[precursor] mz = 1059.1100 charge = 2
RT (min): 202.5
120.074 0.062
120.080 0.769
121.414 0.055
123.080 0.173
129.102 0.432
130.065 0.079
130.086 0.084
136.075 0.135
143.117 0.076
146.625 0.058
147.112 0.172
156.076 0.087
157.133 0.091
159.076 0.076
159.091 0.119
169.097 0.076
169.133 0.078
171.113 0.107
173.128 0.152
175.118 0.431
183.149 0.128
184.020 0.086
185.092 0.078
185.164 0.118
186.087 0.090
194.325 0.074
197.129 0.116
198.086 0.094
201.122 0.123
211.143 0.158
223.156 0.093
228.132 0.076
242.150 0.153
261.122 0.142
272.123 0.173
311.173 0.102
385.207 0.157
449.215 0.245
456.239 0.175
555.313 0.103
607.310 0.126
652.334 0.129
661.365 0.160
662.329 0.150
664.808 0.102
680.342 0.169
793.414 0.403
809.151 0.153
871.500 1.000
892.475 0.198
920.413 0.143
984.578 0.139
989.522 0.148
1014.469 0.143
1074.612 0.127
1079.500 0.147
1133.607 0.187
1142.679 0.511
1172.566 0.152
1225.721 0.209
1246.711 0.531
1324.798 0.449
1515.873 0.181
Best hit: (carb)-EVLASHLVQLIPILVNGMK
Confidence: confident
Modified residues: carbamylation on the N-terminus
Formula: C96H165N25O26S
Calculated monoisotopic mass: 2116.2078 Da
Mass error: -1.1 ppm
Matched intensity: 46%
Order not shown by the fragments: E1-V2, S5-H6, Q9-L10, P12-I13, L14-V15, N16-M18
Ions assigned: y1-H2O (129.102), y1-NH3 (130.086), y1 (147.112), y2-NH3 (261.122), b2 (272.123), b3 (385.207), y4 (449.215), b4 (456.239), a6 (652.334), y6 (661.365), b6-H2O (662.329), b6 (680.342), b7 (793.414), y8 (871.500), b8 (892.475), y9 (984.578), b10 (1133.607), y11 (1225.721), b11 (1246.711), y12 (1324.798)

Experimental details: The sample under study is from Homo sapiens. Sample details: run type: fraction series; strain: HEK293; material: cells; dose: 1 mg peptide; fraction: 03. Protease used: trypsin. Fragmentation used: HCD.